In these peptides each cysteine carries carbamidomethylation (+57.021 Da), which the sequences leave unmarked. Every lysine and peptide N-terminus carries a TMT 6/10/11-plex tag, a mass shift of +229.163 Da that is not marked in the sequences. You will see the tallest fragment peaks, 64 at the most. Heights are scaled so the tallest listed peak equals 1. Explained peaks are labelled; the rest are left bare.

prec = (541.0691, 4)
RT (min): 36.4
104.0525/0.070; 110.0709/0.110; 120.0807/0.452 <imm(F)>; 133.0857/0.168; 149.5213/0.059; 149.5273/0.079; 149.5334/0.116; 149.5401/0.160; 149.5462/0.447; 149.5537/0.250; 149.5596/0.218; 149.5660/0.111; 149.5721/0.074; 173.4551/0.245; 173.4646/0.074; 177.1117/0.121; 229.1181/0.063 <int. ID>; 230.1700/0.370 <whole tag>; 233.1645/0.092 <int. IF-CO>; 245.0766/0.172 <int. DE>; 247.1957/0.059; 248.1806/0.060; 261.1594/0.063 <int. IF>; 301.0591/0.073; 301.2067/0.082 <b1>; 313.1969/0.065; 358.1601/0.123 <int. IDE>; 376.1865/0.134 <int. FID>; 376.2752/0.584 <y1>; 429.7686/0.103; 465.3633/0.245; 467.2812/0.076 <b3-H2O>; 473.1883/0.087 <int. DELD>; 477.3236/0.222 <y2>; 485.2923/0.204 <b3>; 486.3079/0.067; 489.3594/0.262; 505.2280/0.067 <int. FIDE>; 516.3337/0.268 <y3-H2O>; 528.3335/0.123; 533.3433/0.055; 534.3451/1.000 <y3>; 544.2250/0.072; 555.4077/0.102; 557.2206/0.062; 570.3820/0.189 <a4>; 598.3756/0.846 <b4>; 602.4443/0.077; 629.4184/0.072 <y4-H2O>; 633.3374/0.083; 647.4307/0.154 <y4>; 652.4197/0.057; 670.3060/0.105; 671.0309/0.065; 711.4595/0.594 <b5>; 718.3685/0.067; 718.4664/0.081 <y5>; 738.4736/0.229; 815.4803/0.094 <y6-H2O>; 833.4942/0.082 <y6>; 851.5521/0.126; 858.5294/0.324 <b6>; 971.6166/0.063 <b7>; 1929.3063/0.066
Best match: APSIIFIDELDAIGTK (high)
Modified residues: only the fixed ones
Chemical formula: C94[13C]8H167N19[15N]2O29
Monoisotopic mass: 2160.2448 Da
Precursor mass error: +1.2 ppm
Explained intensity: 59%
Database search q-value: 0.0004
Protein: 26S proteasome regulatory subunit 6A (PSMC3, P17980)
Position in protein: 279-294
Organism: Homo sapiens
Order not fixed by the main ion series: P2-S3, D8-L10

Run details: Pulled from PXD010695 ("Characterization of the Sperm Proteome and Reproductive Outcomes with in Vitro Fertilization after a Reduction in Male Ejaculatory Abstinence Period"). Sample from Homo sapiens. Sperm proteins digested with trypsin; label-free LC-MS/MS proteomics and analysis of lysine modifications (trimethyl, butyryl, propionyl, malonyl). Conditions of this sample: material: sperm from semen; clinical group: normal. Protease used: trypsin. Which instrument and fragmentation? Orbitrap Fusion and HCD.